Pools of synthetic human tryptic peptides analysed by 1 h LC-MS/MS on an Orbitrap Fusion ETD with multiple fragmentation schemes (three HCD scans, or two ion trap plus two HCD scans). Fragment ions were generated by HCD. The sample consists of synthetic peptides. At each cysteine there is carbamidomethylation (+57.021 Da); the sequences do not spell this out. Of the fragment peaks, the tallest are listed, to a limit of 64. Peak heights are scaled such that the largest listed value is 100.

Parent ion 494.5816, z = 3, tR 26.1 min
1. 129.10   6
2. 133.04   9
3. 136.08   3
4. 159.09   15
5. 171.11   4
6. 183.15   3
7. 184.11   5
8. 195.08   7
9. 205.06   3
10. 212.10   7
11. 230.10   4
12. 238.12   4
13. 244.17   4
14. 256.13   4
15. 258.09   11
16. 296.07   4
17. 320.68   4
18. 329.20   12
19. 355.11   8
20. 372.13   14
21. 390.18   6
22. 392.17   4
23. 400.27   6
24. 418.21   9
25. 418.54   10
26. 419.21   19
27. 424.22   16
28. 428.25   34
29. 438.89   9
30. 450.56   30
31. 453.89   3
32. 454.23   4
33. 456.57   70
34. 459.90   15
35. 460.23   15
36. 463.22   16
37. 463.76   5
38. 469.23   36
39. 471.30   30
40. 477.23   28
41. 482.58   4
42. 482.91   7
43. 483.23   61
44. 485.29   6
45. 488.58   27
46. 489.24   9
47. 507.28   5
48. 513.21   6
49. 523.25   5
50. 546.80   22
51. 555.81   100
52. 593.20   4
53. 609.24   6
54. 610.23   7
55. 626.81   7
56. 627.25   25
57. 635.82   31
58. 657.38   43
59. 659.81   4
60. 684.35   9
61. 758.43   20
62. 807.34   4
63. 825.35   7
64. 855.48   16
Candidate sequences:
  NPCPSAPTWARPK (99%)
Elemental formula: C65H100N20O18S; Error: -1.0 ppm; Cleavages seen: 11 of 12; Observed mass: 1480.723 Da
What each peak is: {"y2": 244.17, "y3": 400.27, "y4": 471.30, "y5": 657.38, "y5(2+)": 329.20, "y6": 758.43, "y7": 855.48, "y7(2+)": 428.25, "y8(2+)": 463.76, "y9(2+)": 507.28, "y10(2+)": 555.81, "y11(2+)": 635.82, "y11(3+)": 424.22, "y12(2+)": 684.35, "y12(3+)": 456.57, "b2": 212.10, "b3": 372.13, "b6": 627.25, "b8": 825.35, "y1-H2O": 129.10, "y5-NH3(2+)": 320.68, "y10-H2O(2+)": 546.80, "y11-H2O(2+)": 626.81, "b2-NH3": 195.08, "b3-NH3": 355.11, "b6-H2O": 609.24, "b6-NH3": 610.23, "b8-H2O": 807.34, "a2": 184.11, "p-H2O(3+)": 488.58, "PC-CO internal": 230.10, "PSA-H2O internal": 238.12, "PSA internal": 256.13, "PC internal": 258.09, "PSAPT internal": 454.23, "PCPSA internal": 513.21, "immonium C(cam)": 133.04, "immonium W": 159.09}